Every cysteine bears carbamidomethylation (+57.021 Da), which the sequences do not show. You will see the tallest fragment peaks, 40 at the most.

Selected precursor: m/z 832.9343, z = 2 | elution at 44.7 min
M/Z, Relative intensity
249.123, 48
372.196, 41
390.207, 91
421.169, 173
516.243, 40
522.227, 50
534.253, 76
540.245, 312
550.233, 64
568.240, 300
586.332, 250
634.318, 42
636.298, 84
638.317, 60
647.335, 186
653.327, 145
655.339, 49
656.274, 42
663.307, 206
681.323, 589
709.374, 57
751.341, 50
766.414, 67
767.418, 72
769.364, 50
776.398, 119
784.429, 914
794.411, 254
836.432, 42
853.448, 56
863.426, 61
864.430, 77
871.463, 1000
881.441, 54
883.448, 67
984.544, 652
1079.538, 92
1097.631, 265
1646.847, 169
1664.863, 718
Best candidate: FTGDFILSPTPVTNR, 99%
Mods: none
Calculated mass: 1663.8570 Da
Explained intensity: 84%
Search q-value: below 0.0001
Protein match: TonB-dependent outer membrane receptor (CCNA_01155, A0A0H3C8S1)
Residues: 405-419
Organism: Caulobacter vibrioides
Order not shown by the fragments: F1-T2, G3-D4, P9-T10, P11-V12, T13-R15
Marked peaks: 871.463 is y8, 784.429 is y7, 1664.863 is parent, 984.544 is y9, 681.323 is b6, 540.245 is a5, 568.240 is b5, 1097.631 is y10, 794.411 is b7, 586.332 is y5, 663.307 is b6-H2O, 421.169 is b4, 653.327 is a6, 776.398 is b7-H2O, 1079.538 is b10, 390.207 is y3, 766.414 is y7-H2O, 550.233 is b5-H2O, 863.426 is b8-H2O, 853.448 is y8-H2O, 881.441 is b8, 249.123 is b2, 372.196 is y3-H2O

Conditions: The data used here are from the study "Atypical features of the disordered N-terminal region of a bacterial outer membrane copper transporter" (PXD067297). Taxonomy: Caulobacter vibrioides NA1000. Experimental condition: strain: NA1000; medium: PYE. Enzymatic digestion was performed using trypsin. Acquisition instrument: timsTOF Pro.